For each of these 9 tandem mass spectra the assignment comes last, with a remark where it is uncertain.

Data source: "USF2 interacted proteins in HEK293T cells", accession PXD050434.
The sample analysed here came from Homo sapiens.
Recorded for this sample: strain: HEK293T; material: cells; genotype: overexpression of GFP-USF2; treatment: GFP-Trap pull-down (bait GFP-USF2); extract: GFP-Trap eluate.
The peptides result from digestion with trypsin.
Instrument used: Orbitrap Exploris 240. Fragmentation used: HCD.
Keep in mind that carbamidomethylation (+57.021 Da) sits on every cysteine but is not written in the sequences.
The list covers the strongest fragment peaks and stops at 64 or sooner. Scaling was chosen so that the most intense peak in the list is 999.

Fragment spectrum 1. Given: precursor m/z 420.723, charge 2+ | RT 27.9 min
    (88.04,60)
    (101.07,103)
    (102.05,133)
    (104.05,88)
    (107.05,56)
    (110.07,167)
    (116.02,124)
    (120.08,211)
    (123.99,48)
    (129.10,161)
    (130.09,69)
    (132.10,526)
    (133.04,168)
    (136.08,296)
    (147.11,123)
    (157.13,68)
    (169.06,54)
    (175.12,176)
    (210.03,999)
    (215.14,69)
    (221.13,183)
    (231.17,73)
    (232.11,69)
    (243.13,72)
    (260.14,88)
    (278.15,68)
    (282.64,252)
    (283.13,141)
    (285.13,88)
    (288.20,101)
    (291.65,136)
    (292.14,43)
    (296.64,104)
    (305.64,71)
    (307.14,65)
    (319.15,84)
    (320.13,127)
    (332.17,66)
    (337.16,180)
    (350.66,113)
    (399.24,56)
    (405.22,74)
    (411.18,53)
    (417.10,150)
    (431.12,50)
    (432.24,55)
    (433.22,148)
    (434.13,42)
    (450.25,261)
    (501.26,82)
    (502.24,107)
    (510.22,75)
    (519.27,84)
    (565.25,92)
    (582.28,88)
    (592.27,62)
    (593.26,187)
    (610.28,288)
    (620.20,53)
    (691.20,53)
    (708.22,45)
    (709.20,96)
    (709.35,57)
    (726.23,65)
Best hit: QAHLCVL, 90%
PTMs: only the fixed ones
Matched intensity: 34%
Interpreted peaks: 132.10 = y1 +L | 231.17 = y2 +V | 337.16 = b3 +QAH | 450.25 = b4 +L | 610.28 = b5 +C | 305.64 = b5²⁺ | 709.35 = b6 +V | 319.15 = b3-H2O | 320.13 = b3-NH3 | 432.24 = b4-H2O | 433.22 = b4-NH3 | 592.27 = b5-H2O | 593.26 = b5-NH3 | 296.64 = b5-H2O²⁺ | 101.07 = a1 | 582.28 = a5 | 411.18 = internal-HLC | 110.07 = imm H | 133.04 = imm C(cam)

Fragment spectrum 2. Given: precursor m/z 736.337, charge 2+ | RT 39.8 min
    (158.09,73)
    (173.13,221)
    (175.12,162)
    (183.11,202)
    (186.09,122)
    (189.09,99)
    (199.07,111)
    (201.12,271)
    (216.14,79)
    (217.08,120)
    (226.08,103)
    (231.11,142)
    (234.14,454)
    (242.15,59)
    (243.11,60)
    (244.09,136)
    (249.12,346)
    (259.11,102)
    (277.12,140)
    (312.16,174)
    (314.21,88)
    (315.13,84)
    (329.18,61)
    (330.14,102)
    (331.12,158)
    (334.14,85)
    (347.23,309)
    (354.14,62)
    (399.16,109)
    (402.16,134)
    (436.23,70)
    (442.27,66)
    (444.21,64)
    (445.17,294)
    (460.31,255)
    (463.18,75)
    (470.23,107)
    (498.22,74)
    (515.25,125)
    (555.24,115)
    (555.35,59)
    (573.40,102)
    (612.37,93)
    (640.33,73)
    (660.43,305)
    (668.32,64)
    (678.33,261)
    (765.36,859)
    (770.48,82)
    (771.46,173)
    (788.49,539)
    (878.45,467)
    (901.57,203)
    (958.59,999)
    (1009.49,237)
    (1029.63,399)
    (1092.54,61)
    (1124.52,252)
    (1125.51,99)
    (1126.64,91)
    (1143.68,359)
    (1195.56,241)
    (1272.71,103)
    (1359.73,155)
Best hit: EFADMLSGNAGGFR, 99%
PTMs: none
Matched intensity: 33%
Interpreted peaks: 175.12 = y1 +R | 436.23 = y4 +GGF | 678.33 = y7 +GNA | 765.36 = y8 +S | 878.45 = y9 +L | 1009.49 = y10 +M | 1124.52 = y11 +D | 1195.56 = y12 +A | 277.12 = b2 +EF | 463.18 = b4 +AD | 158.09 = y1-NH3 | 259.11 = b2-H2O | 330.14 = b3-H2O | 445.17 = b4-H2O | 249.12 = a2 | 186.09 = internal-AGG | 243.11 = internal-GNA | 334.14 = internal-FAD

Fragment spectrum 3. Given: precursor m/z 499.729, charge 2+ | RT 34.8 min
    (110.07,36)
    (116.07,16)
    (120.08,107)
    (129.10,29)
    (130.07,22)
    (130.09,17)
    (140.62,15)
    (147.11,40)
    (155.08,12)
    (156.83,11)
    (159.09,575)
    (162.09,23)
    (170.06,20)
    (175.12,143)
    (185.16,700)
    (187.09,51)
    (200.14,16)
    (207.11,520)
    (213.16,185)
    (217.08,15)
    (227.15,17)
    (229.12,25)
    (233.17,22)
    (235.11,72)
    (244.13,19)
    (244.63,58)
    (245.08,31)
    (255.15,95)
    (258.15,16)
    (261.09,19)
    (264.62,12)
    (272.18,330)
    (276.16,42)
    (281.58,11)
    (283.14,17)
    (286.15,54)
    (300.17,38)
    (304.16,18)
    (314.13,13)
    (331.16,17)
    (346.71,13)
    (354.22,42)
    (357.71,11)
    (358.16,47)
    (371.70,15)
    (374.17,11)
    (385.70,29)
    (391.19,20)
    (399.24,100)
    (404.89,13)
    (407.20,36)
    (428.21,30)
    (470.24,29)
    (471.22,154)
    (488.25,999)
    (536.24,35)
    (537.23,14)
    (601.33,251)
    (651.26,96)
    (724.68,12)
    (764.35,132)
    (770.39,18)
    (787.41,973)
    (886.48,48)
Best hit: SFLDEMEK, 90%
PTMs: none
Matched intensity: 17%
Interpreted peaks: 147.11 = y1 +K | 276.16 = y2 +E | 407.20 = y3 +M | 536.24 = y4 +E | 651.26 = y5 +D | 764.35 = y6 +L | 235.11 = b2 +SF | 129.10 = y1-H2O | 130.09 = y1-NH3 | 258.15 = y2-H2O | 207.11 = a2 | 120.08 = imm F

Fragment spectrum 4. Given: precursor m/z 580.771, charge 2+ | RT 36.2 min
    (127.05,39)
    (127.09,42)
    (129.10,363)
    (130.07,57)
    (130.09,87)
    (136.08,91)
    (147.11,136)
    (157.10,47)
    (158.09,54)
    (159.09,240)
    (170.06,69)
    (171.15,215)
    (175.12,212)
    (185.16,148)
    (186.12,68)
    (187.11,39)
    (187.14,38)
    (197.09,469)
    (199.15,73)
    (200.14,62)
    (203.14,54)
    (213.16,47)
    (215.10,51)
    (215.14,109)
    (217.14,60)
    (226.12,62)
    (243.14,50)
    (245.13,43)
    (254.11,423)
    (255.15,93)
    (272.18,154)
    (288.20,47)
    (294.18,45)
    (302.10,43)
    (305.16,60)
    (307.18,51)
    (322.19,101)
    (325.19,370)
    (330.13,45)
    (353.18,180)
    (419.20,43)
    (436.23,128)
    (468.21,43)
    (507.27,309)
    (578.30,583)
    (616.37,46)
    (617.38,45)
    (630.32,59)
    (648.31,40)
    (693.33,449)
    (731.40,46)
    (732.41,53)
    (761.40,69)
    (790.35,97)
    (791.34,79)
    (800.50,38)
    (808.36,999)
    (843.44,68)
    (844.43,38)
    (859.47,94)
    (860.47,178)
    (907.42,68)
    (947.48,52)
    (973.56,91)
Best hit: VN[-17.0265]GVDDAANFR, 75%
Interpreted peaks: 175.12 = y1 +R | 322.19 = y2 +F | 436.23 = y3 +N | 507.27 = y4 +A | 578.30 = y5 +A | 693.33 = y6 +D | 808.36 = y7 +D | 907.42 = y8 +V | 197.09 = b2 +VN[-17.0265] | 254.11 = b3 +G | 353.18 = b4 +V | 468.21 = b5 +D | 158.09 = y1-NH3 | 305.16 = y2-NH3 | 419.20 = y3-NH3 | 790.35 = y7-H2O | 791.34 = y7-NH3 | 226.12 = a3 | 325.19 = a4 | 129.10 = internal-GV-CO | 157.10 = internal-GV | 187.11 = internal-VD-CO | 215.10 = internal-VD | 302.10 = internal-DDA | 330.13 = internal-VDD

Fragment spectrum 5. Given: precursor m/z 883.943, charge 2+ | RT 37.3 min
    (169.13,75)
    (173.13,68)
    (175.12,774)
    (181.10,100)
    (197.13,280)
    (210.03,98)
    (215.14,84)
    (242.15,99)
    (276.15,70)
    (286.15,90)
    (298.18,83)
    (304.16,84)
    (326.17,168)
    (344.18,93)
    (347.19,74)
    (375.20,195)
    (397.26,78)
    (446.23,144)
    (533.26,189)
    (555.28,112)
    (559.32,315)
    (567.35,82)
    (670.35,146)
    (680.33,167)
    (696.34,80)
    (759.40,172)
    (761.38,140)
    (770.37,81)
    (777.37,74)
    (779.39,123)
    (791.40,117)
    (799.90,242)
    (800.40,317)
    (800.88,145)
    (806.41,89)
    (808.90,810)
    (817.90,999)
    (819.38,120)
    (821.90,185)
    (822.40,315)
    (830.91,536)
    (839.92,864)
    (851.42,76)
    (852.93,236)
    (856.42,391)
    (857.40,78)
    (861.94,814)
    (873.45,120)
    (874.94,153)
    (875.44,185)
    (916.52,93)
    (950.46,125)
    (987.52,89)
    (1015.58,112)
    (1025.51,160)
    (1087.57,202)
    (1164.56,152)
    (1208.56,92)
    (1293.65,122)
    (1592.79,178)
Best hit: TTLQVDTLNAELAAER plus a sodium ion in place of a proton (+21.982 Da), site not determined, 90%
Interpreted peaks: 175.12 = y1 +R | 304.16 = y2 +E | 375.20 = y3 +A | 446.23 = y4 +A | 559.32 = y5 +L | 759.40 = y7 +AE | 873.45 = y8 +N | 1087.57 = y10 +TL | 680.33 = b6 | 1208.56 = b11 | 1592.79 = b15 | 286.15 = y2-H2O | 670.35 = y6-H2O | 856.42 = y8-NH3 | 298.18 = b3-H2O | 874.94 = prec-H2O²⁺ | 875.44 = prec-NH3²⁺

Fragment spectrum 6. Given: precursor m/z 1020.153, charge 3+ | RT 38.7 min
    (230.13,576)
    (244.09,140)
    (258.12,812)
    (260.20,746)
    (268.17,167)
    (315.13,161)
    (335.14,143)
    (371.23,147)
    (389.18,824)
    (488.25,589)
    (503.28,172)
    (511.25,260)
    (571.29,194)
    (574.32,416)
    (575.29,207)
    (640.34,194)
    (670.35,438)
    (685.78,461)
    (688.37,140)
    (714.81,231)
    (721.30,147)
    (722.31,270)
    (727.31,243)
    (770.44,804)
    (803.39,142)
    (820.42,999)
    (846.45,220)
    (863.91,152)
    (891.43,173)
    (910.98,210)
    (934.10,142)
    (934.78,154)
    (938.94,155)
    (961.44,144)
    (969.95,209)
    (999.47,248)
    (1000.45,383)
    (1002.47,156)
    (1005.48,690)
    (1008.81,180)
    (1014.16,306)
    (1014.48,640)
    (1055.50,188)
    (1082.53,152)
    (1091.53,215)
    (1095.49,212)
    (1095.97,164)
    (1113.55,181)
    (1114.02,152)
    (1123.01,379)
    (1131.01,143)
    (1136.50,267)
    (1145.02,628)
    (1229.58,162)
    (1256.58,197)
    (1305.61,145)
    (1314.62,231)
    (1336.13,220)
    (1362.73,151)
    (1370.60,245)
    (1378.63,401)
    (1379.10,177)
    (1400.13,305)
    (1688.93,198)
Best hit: AWEGNYLASKPDTPQTSGTFVPVANELK with a calcium ion in place of two protons (+37.947 Da); the site is not settled, 40%
Interpreted peaks: 260.20 = y2 +LK | 503.28 = y4 +NE | 574.32 = y5 +A | 770.44 = y7 +PV | 1362.73 = y13 | 969.95 = y18²⁺ | 891.43 = y25³⁺ | 258.12 = b2 +AW | 721.30 = b6 | 685.78 = b12²⁺ | 1095.49 = b20²⁺ | 1145.02 = b21²⁺ +V | 1400.13 = b26²⁺ | 371.23 = y3-H2O | 961.44 = y18-NH3²⁺ | 727.31 = b13-H2O²⁺ | 1136.50 = b21-NH3²⁺ | 230.13 = a2 | 1014.16 = prec-H2O³⁺ | 1014.48 = prec-NH3³⁺ | 268.17 = internal-PVA | 315.13 = internal-ANE | 335.14 = internal-GNY | 511.25 = internal-PVANE

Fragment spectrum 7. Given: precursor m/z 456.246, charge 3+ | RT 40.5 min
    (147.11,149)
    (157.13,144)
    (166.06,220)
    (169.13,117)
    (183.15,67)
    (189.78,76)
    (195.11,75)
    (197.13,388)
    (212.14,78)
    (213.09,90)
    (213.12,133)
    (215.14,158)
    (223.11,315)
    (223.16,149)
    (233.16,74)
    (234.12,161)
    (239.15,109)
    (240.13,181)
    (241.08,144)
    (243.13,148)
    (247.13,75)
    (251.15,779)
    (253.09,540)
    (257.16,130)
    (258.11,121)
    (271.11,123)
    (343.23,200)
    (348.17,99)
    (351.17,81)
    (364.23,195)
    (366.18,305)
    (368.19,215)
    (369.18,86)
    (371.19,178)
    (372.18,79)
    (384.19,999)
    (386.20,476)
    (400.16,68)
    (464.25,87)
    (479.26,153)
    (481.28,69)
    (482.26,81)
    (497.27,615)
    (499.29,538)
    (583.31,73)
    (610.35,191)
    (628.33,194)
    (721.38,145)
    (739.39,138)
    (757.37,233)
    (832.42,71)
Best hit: KQELEEILHDL, 99%
PTMs: none
Matched intensity: 70%
Interpreted peaks: 247.13 = y2 +DL | 384.19 = y3 +H | 497.27 = y4 +L | 610.35 = y5 +I | 739.39 = y6 +E | 257.16 = b2 +KQ | 386.20 = b3 +E | 499.29 = b4 +L | 628.33 = b5 +E | 757.37 = b6 +E | 366.18 = y3-H2O | 479.26 = y4-H2O | 721.38 = y6-H2O | 239.15 = b2-H2O | 240.13 = b2-NH3 | 368.19 = b3-H2O | 369.18 = b3-NH3 | 481.28 = b4-H2O | 482.26 = b4-NH3 | 215.14 = internal-EL-CO | 223.16 = internal-LH-CO | 243.13 = internal-EL | 251.15 = internal-LH | 253.09 = internal-HD | 258.11 = internal-QE | 364.23 = internal-ILH | 371.19 = internal-QEL

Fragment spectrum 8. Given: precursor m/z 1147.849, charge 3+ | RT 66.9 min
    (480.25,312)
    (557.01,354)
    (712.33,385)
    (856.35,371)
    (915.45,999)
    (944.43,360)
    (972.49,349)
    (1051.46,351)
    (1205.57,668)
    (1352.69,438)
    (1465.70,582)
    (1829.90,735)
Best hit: NPTDEYLDAM[+15.9949]MNEAPGPINFTMFLTMFGEK via the M+1 peak, 30%; NPTDEYLDAMM[+15.9949]NEAPGPINFTMFLTMFGEK via the M+1 peak, 30%
Interpreted peaks for the first candidate: 480.25 = y4 | 712.33 = y6 +TM | 972.49 = y8 +FL | 1465.70 = y12 | 1829.90 = y16 | 915.45 = y16²⁺

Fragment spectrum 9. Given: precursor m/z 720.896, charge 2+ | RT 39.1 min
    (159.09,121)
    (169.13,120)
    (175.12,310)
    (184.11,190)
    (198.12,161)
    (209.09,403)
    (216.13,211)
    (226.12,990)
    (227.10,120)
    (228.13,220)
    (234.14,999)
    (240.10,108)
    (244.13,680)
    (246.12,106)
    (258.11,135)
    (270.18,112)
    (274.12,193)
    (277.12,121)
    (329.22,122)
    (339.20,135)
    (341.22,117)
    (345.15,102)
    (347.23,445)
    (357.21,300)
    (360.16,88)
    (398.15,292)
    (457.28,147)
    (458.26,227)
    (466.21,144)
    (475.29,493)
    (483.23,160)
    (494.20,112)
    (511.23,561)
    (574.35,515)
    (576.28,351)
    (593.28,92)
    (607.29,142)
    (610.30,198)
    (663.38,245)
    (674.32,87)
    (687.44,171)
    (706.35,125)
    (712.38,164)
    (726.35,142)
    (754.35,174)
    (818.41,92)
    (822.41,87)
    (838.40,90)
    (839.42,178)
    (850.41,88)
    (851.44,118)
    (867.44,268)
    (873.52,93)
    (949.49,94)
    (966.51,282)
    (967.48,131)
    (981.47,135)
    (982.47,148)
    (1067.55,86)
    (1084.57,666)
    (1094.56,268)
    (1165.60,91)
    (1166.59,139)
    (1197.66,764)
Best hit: DKINN[-17.0265]WIVQLSK, 35%; DKIN[-17.0265]NWIVQLSK, 35%
Interpreted peaks for the first candidate: 234.14 = y2 +SK | 347.23 = y3 +L | 475.29 = y4 +Q | 574.35 = y5 +V | 687.44 = y6 +I | 873.52 = y7 +W | 1084.57 = y9 +NN[-17.0265] | 1197.66 = y10 +I | 663.38 = y11²⁺ +K | 244.13 = b2 +DK | 357.21 = b3 +I | 754.35 = b6 +NN[-17.0265]W | 867.44 = b7 +I | 966.51 = b8 +V | 1094.56 = b9 +Q | 457.28 = y4-H2O | 458.26 = y4-NH3 | 1067.55 = y9-NH3 | 226.12 = b2-H2O | 227.10 = b2-NH3 | 339.20 = b3-H2O | 850.41 = b7-NH3 | 949.49 = b8-NH3 | 216.13 = a2 | 329.22 = a3 | 712.38 = prec-NH3²⁺ | 228.13 = internal-IN | 341.22 = internal-IVQ | 398.15 = internal-NN[-17.0265]W | 511.23 = internal-INN[-17.0265]W | 159.09 = imm W